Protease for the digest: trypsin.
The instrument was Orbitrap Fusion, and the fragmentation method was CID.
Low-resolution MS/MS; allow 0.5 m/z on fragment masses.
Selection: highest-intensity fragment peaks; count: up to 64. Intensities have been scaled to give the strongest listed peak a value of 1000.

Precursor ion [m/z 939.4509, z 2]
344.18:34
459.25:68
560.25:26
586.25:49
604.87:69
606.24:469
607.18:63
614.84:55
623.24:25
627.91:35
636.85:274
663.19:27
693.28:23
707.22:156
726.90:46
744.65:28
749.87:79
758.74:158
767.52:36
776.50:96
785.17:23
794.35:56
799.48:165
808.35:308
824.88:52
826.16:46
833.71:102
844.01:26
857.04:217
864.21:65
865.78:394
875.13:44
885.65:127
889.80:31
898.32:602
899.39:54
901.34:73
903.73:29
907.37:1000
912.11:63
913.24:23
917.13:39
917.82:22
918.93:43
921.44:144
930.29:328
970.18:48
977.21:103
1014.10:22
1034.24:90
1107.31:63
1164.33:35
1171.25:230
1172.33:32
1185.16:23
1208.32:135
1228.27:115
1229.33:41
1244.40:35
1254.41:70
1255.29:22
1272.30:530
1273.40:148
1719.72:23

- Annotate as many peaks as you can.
  y6	707.22
y7	844.01
y8	901.34
y9	1014.10
y11	1185.16
y12	1272.30
b5	693.28
b7	864.21
b8	977.21
b9	1034.24
b10	1171.25
b13++	758.74
b14++	808.35
b15++	865.78
y7-H2O	826.16
a11	1244.40
b4 or y5	606.24
y12++ or b11++	636.85
prec-H2O++	930.29
b10 isotope	1172.33
y12 isotope	1273.40

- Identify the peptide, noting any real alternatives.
  (+229.16)-SM(+15.99)AASGNLGHTPFVDE - 99%

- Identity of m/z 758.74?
  The peak at m/z 758.74 belongs to b13++, i.e. the first 13 residues (SMAASGNLGHTPF), charge 2+.